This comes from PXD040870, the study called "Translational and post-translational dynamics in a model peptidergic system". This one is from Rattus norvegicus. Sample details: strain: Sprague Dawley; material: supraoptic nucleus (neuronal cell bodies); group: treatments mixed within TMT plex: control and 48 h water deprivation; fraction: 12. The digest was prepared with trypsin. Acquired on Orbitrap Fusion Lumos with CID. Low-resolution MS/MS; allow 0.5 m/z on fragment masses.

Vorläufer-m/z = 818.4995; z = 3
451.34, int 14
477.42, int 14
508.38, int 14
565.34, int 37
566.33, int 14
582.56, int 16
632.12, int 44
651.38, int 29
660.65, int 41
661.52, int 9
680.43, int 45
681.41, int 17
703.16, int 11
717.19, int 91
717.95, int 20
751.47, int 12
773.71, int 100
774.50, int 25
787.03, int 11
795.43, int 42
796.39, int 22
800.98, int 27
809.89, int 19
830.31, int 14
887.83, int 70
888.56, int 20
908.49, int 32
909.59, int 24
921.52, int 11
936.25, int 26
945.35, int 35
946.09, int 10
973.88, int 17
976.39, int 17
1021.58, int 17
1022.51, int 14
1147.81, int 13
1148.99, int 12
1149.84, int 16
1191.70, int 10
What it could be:
1. (tmtpro)-K(tmtpro)SEPLVGIILDN(deam)GGK(tmtpro) (secure, 99%)
Modified residues: a TMTpro tag on the N-terminus, a TMTpro tag on K1, deamidation on N12 and a TMTpro tag on K15
Elemental formula: C92[13C]21H192N20[15N]6O32
Theoretical neutral mass: 2452.4723 Da
Precursor mass error: +1.8 ppm
Backbone bonds with an ion: 11 of 14
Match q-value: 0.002
Precursor neutral mass: 2452.477 Da
Fragment annotation:
  773.71 b9²⁺
  717.19 b8²⁺
  887.83 b11²⁺
  680.43 y4
  632.12 b6²⁺
  795.43 y5
  660.65 b7²⁺
  565.34 y3
  945.35 b12²⁺
  908.49 y6
  651.38 b7-H2O²⁺
  936.25 b12-H2O²⁺
  796.39 y5 13C
  1021.58 y7
  681.41 y4 13C
  973.88 b13²⁺
  582.56 b5²⁺
  477.42 b3²⁺
  830.31 b10²⁺
  451.34 y1
  508.38 y2
  566.33 y3 13C
  1191.70 y9